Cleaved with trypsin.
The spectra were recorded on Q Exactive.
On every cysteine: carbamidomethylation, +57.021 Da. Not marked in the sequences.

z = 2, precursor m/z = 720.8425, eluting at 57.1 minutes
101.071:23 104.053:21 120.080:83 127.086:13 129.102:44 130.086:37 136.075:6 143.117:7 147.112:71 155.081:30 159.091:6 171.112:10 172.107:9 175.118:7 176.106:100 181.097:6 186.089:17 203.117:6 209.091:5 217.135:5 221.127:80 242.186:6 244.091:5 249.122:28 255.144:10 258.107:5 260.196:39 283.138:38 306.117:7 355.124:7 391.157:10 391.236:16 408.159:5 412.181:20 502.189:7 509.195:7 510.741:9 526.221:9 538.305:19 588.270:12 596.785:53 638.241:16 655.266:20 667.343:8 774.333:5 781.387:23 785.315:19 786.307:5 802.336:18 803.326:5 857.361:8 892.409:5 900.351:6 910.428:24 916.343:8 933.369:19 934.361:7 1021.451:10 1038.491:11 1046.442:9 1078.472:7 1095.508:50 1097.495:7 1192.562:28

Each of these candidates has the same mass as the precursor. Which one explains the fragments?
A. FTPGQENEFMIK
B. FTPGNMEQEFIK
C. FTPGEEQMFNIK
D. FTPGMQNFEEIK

A, FTPGQENEFMIK. b and y ions matched in the spectrum: 13 for A, 7 for B, 7 for C and 7 for D.

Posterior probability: 99%
Peaks accounted for:
imm Q: 101.07
imm M: 104.05
imm F: 120.08
int PG-CO: 127.09
y1-H2O: 129.10
y1-NH3: 130.09
y1: 147.11
int PG: 155.08
a2: 221.13
y2-H2O: 242.19
int EN: 244.09
b2: 249.12
int QE: 258.11
y2: 260.20
int PGQ: 283.14
int NEF: 391.16
y3: 391.24
int EFM: 408.16
int PGQE: 412.18
y8-H2O++: 510.74
int PGQEN: 526.22
y4: 538.31
y10-NH3++: 588.27
y10++: 596.79
int PGQENE: 655.27
y5: 667.34
b7: 774.33
y6: 781.39
y7: 910.43
y8-NH3: 1021.45
y8: 1038.49
y9-NH3: 1078.47
y9: 1095.51
y10: 1192.56